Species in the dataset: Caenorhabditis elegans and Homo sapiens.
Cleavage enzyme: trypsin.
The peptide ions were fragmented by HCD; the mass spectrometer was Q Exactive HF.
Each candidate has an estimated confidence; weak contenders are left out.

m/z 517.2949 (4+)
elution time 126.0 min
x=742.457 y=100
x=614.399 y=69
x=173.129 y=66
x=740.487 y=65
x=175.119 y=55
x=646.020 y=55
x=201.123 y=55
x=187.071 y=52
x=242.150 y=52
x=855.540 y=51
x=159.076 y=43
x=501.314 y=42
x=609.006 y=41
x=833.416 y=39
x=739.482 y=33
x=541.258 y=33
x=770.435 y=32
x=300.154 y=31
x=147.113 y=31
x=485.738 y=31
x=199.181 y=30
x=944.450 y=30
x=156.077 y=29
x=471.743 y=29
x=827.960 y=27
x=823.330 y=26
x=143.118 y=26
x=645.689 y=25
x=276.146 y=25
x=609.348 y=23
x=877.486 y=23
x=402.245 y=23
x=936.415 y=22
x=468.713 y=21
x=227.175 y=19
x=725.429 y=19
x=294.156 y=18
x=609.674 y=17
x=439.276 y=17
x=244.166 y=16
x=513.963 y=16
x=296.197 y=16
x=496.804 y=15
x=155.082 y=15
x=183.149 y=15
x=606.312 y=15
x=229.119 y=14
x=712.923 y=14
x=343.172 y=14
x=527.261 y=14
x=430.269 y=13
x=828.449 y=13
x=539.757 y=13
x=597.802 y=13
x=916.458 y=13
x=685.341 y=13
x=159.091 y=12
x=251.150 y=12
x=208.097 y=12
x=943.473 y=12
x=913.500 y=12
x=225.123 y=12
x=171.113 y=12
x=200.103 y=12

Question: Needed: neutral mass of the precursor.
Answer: Using (m/z − 1.00728) × 4, the mass is 2065.150 Da.

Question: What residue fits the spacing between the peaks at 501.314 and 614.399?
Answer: Taking the difference yields 113.085, in agreement with leucine or isoleucine (L/I), residue mass 113.084.

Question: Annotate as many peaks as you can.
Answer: 175.119 (y1 +R), 402.245 (y3 +NI), 501.314 (y4 +V), 614.399 (y5 +L), 742.457 (y6 +Q), 855.540 (y7 +L), 496.804 (y8++ +H), 712.923 (y11++ +RYI), 770.435 (y12++ +D), 513.963 (y12+++), 827.960 (y13++ +D), 877.486 (y14++ +V), 609.006 (y15+++ +A), 242.150 (b2 +IQ), 606.312 (b10++), 725.429 (y6-NH3), 225.123 (b2-NH3), 944.450 (b8-NH3), 597.802 (b10-NH3++)

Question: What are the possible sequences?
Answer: IQAVDDRYIHLQLVNIR
Estimated confidence: confident, 99%